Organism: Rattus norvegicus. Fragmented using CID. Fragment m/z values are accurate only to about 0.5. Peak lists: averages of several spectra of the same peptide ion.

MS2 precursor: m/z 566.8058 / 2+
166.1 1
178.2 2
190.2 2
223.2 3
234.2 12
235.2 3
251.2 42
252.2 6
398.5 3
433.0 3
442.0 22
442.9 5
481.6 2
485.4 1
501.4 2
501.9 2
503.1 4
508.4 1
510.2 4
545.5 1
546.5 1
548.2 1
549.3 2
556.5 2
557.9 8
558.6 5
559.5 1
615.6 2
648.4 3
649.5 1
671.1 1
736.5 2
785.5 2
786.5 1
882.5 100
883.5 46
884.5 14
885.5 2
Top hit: LHPHAMASLR
Reliability: very high, 99%
Other contenders: nothing close
Explained intensity: 76%
Organism: Rattus norvegicus
Matched peaks: 882.5 y8 | 883.5 y8 isotope | 251.2 b2 | 442.0 y8^2 | 234.2 b2-NH3 | 557.9 p-H2O^2 | 648.4 y6 | 223.2 a2 | 785.5 y7 | 786.5 y7 isotope | 649.5 y6 isotope